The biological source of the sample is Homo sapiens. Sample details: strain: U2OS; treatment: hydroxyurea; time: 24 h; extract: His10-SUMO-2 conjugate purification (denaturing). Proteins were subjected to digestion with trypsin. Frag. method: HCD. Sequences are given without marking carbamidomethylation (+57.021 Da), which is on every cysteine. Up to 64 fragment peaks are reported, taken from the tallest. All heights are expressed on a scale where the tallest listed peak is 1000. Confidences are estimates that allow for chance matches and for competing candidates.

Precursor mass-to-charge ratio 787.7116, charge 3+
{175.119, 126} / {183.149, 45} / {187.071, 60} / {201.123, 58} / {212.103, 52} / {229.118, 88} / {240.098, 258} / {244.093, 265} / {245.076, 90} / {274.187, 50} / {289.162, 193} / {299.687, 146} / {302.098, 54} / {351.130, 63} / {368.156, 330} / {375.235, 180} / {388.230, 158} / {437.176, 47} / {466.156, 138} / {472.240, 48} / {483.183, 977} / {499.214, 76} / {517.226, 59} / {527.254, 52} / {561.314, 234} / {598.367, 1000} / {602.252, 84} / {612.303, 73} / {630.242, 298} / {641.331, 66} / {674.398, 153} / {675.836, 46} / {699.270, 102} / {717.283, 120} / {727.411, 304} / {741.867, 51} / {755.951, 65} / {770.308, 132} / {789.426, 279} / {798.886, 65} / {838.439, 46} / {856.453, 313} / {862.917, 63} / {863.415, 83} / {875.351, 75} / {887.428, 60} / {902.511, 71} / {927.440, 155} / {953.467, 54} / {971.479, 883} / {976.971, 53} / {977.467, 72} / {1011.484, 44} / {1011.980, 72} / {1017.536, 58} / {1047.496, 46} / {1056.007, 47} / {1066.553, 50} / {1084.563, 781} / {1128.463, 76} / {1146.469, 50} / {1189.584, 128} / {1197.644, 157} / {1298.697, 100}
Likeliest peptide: (-17.03)-QQQDFSASSTTILDEEPIVNR
Est. probability: 99%
Mods: cyclisation to pyroglutamate on the N-terminus; Monoisotopic mass: 2360.1132 Da; Share of listed intensity explained: 70%; Bond coverage: 15 of 20; Source protein: U4/U6.U5 tri-snRNP-associated protein 1 (SART1, O43290); Protein positions: 616-636; Taxon: Homo sapiens; Measured neutral mass: 2360.113 Da; Order not fixed by the main ion series: Q1-Q2, F5-S6, A7-S8, S9-T10, P17-I18
Marked peaks: y1 175.119; internal LD-CO 201.123; a2 212.103; internal LD 229.118; b2 240.098; internal QD 244.093; internal DE 245.076; y2 289.162; y5(2+) 299.687; b3-NH3 351.130; b3 368.156; y3 388.230; b4-NH3 466.156; b4 483.183; y5 598.367; b6-H2O 699.270; b6 717.283; y6 727.411; b7-H2O 770.308; y7-H2O 838.439; y7 856.453; b8 875.351; y8-H2O 953.467; y8 971.479; y9-H2O 1066.553; y9 1084.563; b11-H2O 1146.469; y10 1197.644; y11 1298.697